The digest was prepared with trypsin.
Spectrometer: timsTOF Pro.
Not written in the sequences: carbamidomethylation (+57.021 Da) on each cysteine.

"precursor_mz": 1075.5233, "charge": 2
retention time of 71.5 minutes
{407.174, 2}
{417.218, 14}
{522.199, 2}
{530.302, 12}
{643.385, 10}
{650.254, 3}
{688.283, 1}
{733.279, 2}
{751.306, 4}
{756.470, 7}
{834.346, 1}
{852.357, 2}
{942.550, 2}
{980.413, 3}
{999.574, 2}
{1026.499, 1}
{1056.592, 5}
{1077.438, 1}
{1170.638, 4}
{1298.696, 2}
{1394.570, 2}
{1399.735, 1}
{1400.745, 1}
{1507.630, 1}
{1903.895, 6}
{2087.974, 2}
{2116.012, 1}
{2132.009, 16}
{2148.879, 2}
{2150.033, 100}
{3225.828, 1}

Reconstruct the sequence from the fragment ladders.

A precursor at m/z 1075.5233 with charge 2+ means a neutral mass of 2149.032 Da.

The y ladder begins at 19.018 (water plus a proton) and is read from the C-terminus:
y? 417.218: +398.200 = an unresolved gap
y? 530.302: +113.084 = L/I
y? 643.385: +113.083 = L/I
y? 756.470: +113.085 = L/I
y? 942.550: +186.080 = W
y? 999.574: +57.024 = G
y? 1056.592: +57.018 = G
y? 1170.638: +114.046 = N
y? 1298.696: +128.058 = Q
y? 1399.735: +101.039 = T
y? 1903.895: +504.160 = an unresolved gap
From: last y ion; to: whole peptide (MH+); difference: 246.14 = possibly F + V

b ladder as read from the N-terminus, with a proton (1.007) as the base:
b? 407.174: +406.167 = an unresolved gap
b? 522.199: +115.025 = D
b? 650.254: +128.055 = Q
b? 751.306: +101.052 = T
b? 852.357: +101.051 = T
b? 980.413: +128.056 = Q
b? 1394.570: +414.157 = an unresolved gap

Joining the ladders at b 407.174 and y 1903.895: 160.02 = C(+57.02)

So far the sequence reads [246.14 Da]CDQTTQNGGWLLL[398.200 Da], with masses in place of the unread parts. Mass does not tell L from I, so L stands for either.

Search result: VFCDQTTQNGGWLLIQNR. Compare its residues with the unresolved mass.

246.14 = VF (calculated 246.137)
398.200 = QNR (calculated 398.203)
Calculated mass 2149.037 Da; observed 2149.032 Da.

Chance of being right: 99%
Peak labels:
407.174,b3
417.218,y3
522.199,b4
530.302,y4
643.385,y5
650.254,b5
751.306,b6
756.470,y6
834.346,b7-H2O
852.357,b7
942.550,y7
980.413,b8
999.574,y8
1056.592,y9
1077.438,b9-NH3
1170.638,y10
1298.696,y11
1394.570,b12
1399.735,y12
1400.745,y12 isotope
1903.895,y16
2150.033,p